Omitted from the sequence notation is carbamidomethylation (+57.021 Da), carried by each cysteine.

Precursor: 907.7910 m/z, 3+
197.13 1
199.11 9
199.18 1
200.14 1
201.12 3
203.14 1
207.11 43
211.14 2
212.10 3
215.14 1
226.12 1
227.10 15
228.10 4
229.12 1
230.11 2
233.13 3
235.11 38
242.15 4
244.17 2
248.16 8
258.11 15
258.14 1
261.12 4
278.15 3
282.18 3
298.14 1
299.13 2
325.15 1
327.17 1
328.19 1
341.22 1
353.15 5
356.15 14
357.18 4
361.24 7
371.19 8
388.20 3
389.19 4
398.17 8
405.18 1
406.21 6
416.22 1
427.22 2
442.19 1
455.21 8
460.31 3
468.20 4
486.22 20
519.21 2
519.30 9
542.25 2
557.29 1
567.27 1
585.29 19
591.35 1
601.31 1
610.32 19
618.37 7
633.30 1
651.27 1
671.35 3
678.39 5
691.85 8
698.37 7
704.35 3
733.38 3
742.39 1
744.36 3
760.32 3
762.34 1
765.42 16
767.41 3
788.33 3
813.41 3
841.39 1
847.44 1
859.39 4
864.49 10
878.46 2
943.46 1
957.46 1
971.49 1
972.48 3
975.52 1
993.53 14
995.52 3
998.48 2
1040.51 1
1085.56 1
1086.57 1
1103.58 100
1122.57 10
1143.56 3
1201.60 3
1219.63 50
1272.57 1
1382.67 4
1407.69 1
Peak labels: {"y2 +TK": 248.16, "y3 +L": 361.24, "y4 +V": 460.31, "y5 +M": 591.35, "y6 +S": 678.39, "y7 +S": 765.42, "y8 +V": 864.49, "y9 +E": 993.53, "y10 +E": 1122.57, "y11 +P": 1219.63, "y11^2": 610.32, "y12^2 +Y": 691.85, "y9-H2O": 975.52, "y11-H2O^2": 601.31, "b7-NH3": 859.39, "a2": 242.15, "a3": 371.19, "int(PEE)": 356.15, "int(SFY)": 398.17, "int(VSSM)": 405.18, "int(PEEV)": 455.21, "int(YPEE)": 519.21, "int(PEEVS)": 542.25}
Matches:
1) [Acetyl]-QVEYKGETKSFYPEEVSSMVLTK: fairly high
Mods: acetylation on the N-terminus | Theoretical neutral mass: 2720.3255 Da | Mass error: +9.4 ppm | Share of listed intensity explained: 33% | Bonds covered: 11 of 22 | Measured neutral mass: 2720.351 Da

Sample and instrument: The analysed material came from Homo sapiens. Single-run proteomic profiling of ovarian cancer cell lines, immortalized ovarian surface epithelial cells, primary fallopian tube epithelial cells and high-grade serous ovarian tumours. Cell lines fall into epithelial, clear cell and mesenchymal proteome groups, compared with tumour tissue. Conditions of this sample: material: cell line; strain: HEYA8. The fragments were produced by HCD.